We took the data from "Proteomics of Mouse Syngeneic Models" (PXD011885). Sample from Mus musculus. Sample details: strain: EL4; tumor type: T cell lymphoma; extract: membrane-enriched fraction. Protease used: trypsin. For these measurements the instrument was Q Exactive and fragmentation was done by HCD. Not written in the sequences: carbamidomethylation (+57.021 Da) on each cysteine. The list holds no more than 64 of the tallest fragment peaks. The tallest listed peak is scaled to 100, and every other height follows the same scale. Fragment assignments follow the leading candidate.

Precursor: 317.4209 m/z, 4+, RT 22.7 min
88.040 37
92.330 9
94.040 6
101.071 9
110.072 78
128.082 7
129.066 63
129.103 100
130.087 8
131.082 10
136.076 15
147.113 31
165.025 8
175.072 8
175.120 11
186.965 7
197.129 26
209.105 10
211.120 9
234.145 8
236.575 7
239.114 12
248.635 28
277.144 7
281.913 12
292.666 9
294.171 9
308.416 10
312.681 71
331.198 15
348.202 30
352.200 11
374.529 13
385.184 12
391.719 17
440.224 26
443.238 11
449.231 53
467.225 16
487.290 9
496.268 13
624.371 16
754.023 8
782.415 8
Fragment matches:
147.113	y1 +K
234.145	y2 +S
331.198	y3 +P
312.681	y5²⁺ +HR
348.202	y6²⁺ +A
391.719	y7²⁺ +S
449.231	y8²⁺ +D
129.103	y1-H2O
130.087	y1-NH3
440.224	y8-H2O²⁺
239.114	b2-H2O
352.200	b3-H2O
467.225	b4-H2O
101.071	a1
209.105	int(AH)
88.040	imm D
110.072	imm H
Call: QQLDSAHRPSK
P(correct): 99%
PTMs: none; Calculated mass: 1265.6476 Da; Intensity explained: 60%; Source protein: Reticulophagy regulator 1 (Retreg1, Q8VE91); Protein's organism: Mus musculus; Measured neutral mass: 1265.654 Da; Order not shown by the fragments: Q1-L3, H7-R8